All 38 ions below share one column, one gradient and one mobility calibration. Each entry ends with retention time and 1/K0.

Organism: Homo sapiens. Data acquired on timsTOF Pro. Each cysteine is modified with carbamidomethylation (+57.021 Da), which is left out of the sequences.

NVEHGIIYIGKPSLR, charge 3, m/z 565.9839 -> 1/K0 0.882, RT 45.8 min
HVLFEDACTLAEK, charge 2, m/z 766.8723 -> 1/K0 1.070, RT 50.6 min
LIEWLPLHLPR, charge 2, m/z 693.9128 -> 1/K0 1.049, RT 83.2 min
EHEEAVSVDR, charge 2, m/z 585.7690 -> 1/K0 0.875, RT 17.4 min
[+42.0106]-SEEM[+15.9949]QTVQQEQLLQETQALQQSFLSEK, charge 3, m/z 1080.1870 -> 1/K0 1.064, RT 81.5 min
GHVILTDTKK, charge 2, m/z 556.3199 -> 1/K0 0.862, RT 8.4 min
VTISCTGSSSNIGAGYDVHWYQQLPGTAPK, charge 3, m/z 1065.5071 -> 1/K0 1.084, RT 69.2 min
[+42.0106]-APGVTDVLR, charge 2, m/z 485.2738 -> 1/K0 0.841, RT 51.3 min
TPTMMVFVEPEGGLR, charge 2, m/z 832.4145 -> 1/K0 1.076, RT 76.2 min
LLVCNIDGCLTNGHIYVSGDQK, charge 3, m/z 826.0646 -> 1/K0 0.967, RT 65.9 min
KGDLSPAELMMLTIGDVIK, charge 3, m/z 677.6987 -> 1/K0 0.879, RT 105.7 min
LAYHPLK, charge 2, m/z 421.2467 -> 1/K0 0.804, RT 22.3 min
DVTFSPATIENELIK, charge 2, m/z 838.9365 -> 1/K0 1.070, RT 89.5 min
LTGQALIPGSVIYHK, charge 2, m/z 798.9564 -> 1/K0 1.122, RT 56.6 min
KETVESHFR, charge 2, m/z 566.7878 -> 1/K0 0.880, RT 12.2 min
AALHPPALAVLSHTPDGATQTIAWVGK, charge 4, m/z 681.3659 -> 1/K0 0.979, RT 75.1 min
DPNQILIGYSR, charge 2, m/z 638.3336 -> 1/K0 0.931, RT 54.9 min
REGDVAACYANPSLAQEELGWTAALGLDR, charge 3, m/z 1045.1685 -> 1/K0 1.057, RT 91.6 min
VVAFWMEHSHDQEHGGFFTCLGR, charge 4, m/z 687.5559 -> 1/K0 0.910, RT 67.5 min
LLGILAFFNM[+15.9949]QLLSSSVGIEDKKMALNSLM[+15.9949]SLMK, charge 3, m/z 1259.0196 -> 1/K0 1.261, RT 97.7 min
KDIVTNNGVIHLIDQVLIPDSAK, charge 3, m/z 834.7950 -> 1/K0 0.957, RT 90.1 min
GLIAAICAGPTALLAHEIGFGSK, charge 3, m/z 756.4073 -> 1/K0 1.047, RT 96.5 min
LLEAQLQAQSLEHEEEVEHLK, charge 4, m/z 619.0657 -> 1/K0 0.877, RT 57.1 min
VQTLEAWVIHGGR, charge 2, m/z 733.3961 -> 1/K0 1.060, RT 58.3 min
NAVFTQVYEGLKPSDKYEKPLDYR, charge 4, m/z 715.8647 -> 1/K0 0.981, RT 61.3 min
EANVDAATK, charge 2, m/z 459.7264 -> 1/K0 0.804, RT 8.3 min
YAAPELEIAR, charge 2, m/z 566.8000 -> 1/K0 0.885, RT 50.2 min
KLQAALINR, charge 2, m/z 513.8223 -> 1/K0 0.874, RT 27.8 min
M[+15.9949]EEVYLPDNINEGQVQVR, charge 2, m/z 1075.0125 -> 1/K0 1.222, RT 62.8 min
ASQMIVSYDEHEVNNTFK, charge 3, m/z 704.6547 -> 1/K0 0.937, RT 52.1 min
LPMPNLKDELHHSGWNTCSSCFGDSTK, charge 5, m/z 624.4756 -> 1/K0 0.919, RT 60.0 min
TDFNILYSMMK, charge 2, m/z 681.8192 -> 1/K0 0.968, RT 85.2 min
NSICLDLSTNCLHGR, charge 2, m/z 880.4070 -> 1/K0 1.144, RT 51.5 min
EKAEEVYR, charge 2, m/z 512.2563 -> 1/K0 0.828, RT 11.0 min
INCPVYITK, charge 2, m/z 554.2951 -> 1/K0 0.896, RT 39.1 min
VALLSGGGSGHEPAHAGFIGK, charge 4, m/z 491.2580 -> 1/K0 0.867, RT 42.6 min
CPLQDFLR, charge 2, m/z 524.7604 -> 1/K0 0.879, RT 59.6 min
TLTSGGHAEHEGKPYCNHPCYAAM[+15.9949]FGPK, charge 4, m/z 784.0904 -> 1/K0 1.036, RT 31.1 min